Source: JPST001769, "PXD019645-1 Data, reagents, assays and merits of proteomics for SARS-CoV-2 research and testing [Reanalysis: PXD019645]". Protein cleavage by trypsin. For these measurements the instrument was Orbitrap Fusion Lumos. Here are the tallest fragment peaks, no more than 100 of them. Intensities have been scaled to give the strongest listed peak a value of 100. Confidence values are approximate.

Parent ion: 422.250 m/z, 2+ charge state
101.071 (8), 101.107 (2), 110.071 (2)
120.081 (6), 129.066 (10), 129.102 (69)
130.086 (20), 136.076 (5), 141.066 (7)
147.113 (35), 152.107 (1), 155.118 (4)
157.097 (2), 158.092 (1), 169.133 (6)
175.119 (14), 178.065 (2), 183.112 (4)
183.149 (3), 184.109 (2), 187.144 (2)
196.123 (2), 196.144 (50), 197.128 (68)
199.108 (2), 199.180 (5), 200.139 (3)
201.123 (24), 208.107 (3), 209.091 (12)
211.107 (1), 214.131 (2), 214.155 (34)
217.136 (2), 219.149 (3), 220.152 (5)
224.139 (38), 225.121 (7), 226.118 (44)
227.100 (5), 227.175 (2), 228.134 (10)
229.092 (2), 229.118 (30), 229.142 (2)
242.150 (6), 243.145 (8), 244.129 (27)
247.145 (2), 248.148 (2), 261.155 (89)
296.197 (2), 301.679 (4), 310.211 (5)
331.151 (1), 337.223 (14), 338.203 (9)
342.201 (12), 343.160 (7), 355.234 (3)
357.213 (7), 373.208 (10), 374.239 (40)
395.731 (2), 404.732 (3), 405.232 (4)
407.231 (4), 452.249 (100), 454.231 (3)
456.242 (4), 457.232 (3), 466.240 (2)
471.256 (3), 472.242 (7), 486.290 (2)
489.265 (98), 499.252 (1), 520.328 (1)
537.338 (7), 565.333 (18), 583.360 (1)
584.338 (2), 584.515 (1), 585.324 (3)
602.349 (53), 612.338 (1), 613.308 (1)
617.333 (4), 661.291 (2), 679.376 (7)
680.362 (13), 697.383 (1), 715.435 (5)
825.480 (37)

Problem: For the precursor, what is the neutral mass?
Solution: The calculation (m/z − 1.00728) × 2 returns 842.485 Da.

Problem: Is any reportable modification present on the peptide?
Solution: No reportable modification.

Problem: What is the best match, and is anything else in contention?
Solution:
#1 QLIDINK (almost certain, 99%)

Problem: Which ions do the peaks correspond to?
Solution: a1 101.071, imm(K) 101.107, y1-H2O 129.102, y1-NH3 130.086, y1 147.113, LI-CO internal 199.180, IN-CO internal 200.139, ID-CO internal 201.123, a2 214.155, b2-H2O 224.139, b2-NH3 225.121, LI internal 227.175, IN internal 228.134, ID internal 229.118, b2 242.150, y2-H2O 243.145, y2-NH3 244.129, y2 261.155, y5++ 301.679, b3-H2O 337.223, b3-NH3 338.203, LID internal 342.201, DIN internal 343.160, b3 355.234, y3-NH3 357.213, y3 374.239, b4-H2O 452.249, IDIN internal 456.242, y4-H2O 471.256, y4-NH3 472.242, y4 489.265, b5-H2O 565.333, y5-H2O 584.338, y5-NH3 585.324, y5 602.349, b6-H2O 679.376, b6-NH3 680.362, b6 697.383, y6 715.435